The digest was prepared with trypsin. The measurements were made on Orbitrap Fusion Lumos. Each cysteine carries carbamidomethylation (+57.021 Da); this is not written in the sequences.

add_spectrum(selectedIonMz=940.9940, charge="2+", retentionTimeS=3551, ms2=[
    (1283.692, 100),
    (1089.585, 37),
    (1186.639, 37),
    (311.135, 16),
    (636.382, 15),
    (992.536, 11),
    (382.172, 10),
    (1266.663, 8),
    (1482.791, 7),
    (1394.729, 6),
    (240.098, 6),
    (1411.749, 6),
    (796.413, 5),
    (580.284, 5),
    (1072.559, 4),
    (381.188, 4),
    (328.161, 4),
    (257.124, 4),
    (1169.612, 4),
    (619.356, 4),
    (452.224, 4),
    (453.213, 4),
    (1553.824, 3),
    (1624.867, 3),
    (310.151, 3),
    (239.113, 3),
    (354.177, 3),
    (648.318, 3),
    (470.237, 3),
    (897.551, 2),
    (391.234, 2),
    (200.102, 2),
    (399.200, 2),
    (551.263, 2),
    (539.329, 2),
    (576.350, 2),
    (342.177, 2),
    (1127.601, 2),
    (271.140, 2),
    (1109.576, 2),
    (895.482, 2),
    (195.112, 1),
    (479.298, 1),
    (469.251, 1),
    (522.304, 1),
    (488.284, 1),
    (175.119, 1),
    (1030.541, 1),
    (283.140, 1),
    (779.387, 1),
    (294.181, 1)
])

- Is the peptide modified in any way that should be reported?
  Modifications to report: none.

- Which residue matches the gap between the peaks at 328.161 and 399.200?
  The gap amounts to 71.039; the matching residue is alanine (A) at residue mass 71.037.

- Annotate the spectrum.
  175.119 = y1, 539.329 = y5, 636.382 = y6, 796.413 = y7, 895.482 = y8, 992.536 = y9, 1089.585 = y10, 1186.639 = y11, 1283.692 = y12, 1411.749 = y13, 1482.791 = y14, 1553.824 = y15, 1624.867 = y16, 257.124 = b2, 328.161 = b3, 399.200 = b4, 470.237 = b5, 522.304 = y5-NH3, 619.356 = y6-NH3, 779.387 = y7-NH3, 1072.559 = y10-NH3, 1169.612 = y11-NH3, 1266.663 = y12-NH3, 1394.729 = y13-NH3, 239.113 = b2-H2O, 240.098 = b2-NH3, 310.151 = b3-H2O, 311.135 = b3-NH3, 381.188 = b4-H2O, 382.172 = b4-NH3, 452.224 = b5-H2O, 453.213 = b5-NH3, 580.284 = b6-H2O, 195.112 = int(PP), 200.102 = int(QA), 271.140 = int(QAA), 294.181 = int(PPV), 342.177 = int(QAAA), 391.234 = int(PPPV), 488.284 = int(PPPPV), 551.263 = int(PPPVC), 648.318 = int(PPPPVC)

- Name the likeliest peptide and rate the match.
    QQAAAQPPPPVCPPPVAR [almost certain]

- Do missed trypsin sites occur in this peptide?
  Zero missed sites.

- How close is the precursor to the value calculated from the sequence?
  The expected m/z is 940.9936, making the error +0.4 ppm.